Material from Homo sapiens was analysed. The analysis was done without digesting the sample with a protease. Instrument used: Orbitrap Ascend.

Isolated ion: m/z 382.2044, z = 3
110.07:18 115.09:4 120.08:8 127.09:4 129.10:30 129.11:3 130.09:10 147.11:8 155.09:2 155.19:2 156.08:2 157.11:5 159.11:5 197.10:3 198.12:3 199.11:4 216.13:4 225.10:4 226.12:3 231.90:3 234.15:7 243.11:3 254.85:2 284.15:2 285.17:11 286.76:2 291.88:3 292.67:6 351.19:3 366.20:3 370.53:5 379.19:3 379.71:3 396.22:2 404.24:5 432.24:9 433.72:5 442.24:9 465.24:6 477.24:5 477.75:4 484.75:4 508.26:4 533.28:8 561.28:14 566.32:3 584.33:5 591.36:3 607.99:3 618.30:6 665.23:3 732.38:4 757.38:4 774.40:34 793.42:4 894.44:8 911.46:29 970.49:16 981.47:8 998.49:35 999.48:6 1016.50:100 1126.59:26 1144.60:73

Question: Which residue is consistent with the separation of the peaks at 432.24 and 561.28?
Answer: The interval measures 129.04 and matches glutamate (E), residue mass 129.04.

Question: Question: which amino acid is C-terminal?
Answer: Lysine (K).

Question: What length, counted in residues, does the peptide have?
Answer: Residue count: 9.

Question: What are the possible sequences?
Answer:
* RQFEGRHSK - 99%

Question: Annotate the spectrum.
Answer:
- 110.07: imm. H
- 120.08: imm. F
- 129.10: y1-H2O
- 130.09: y1-NH3
- 147.11: y1
- 197.10: HS-CO internal
- 216.13: y2-H2O
- 225.10: HS internal
- 234.15: y2
- 284.15: y5-NH3^2
- 285.17: b2
- 292.67: y5^2
- 351.19: GRH internal
- 379.19: b6-NH3^2
- 404.24: a3
- 432.24: b3
- 533.28: a4
- 561.28: b4
- 566.32: y5-H2O
- 584.33: y5
- 618.30: b5
- 757.38: b6-NH3
- 774.40: b6
- 894.44: b7-NH3
- 911.46: b7
- 970.49: y8-H2O
- 981.47: b8-NH3
- 998.49: b8
- 1144.60: precursor

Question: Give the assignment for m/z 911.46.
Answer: Ion: b7. m/z: 911.46. Corresponds to the first 7 residues (RQFEGRH), charge 1+.